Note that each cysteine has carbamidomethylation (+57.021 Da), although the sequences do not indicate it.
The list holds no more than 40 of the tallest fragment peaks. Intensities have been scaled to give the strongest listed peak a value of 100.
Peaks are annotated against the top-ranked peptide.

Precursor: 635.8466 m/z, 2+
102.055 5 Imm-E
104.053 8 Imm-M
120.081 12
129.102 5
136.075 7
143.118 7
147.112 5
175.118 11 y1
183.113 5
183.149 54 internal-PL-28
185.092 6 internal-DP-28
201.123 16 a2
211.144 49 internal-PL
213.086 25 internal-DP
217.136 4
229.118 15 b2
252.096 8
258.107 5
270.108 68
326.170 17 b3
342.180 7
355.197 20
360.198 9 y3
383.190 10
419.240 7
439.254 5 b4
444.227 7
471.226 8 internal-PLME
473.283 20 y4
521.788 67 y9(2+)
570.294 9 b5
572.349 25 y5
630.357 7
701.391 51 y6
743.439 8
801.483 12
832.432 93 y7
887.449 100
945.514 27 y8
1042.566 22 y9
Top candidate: LDPLMEVINAR
Est. probability: 0.99
PTMs: none | Calculated mass: 1269.6751 Da | Error: +2.8 ppm | Matched intensity: 64% | Bond coverage: 8 of 10 | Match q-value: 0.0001 | Residues the ladder does not order: L1-D2, N9-A10

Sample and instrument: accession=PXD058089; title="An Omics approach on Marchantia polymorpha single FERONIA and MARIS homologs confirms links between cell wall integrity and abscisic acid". Sample origin: Marchantia polymorpha. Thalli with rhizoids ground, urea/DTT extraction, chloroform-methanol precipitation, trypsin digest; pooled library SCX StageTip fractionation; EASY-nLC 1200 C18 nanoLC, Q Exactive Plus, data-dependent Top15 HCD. Sample details: run type: fraction series; material: thallus with rhizoids; pooled conditions: Tak-1, Tak-2, Mpfer-1, Mpmri-1; extract: strong cation exchange fractionation; fraction: SCX fraction 7. Digestion enzyme: trypsin. The spectra come from Q Exactive Plus, and fragmentation was by HCD.